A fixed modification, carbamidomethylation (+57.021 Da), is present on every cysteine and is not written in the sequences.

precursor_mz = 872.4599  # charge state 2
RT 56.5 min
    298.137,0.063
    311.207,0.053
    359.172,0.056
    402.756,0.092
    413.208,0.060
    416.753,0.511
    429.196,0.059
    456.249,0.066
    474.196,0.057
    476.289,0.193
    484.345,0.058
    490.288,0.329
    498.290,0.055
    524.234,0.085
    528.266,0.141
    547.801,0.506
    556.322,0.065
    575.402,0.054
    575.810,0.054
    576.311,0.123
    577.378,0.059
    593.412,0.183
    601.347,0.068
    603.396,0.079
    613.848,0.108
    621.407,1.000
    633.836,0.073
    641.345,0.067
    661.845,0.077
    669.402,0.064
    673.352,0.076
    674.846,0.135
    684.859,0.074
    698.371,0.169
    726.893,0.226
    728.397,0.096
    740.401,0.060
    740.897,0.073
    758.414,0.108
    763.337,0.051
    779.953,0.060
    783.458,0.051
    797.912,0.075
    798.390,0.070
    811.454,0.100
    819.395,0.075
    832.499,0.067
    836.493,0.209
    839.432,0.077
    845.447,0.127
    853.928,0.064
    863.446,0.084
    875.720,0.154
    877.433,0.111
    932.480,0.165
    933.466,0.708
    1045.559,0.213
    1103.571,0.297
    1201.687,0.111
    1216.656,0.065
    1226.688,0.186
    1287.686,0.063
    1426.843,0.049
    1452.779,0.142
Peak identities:
int(DLEA): 429.196
b5: 528.266
b6: 641.345
y6: 673.352
b7: 698.371
a8: 783.458
b8: 811.454
y7-NH3: 819.395
y8: 933.466
y10: 1103.571
y11: 1216.656
y12: 1287.686
First choice: VDLEAIGIPYPSEVNK (prob. 90%)
PTMs: none
Precursor mass error: -2.2 ppm
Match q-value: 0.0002
Residues whose order the peaks leave open: V1-E4, P9-Y10, P11-K16

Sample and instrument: Source organism: Arabidopsis thaliana. Experimental condition: extract: IgG bead affinity purification, in-gel tryptic digest. The peptides result from digestion with trypsin. For these measurements the instrument was maXis.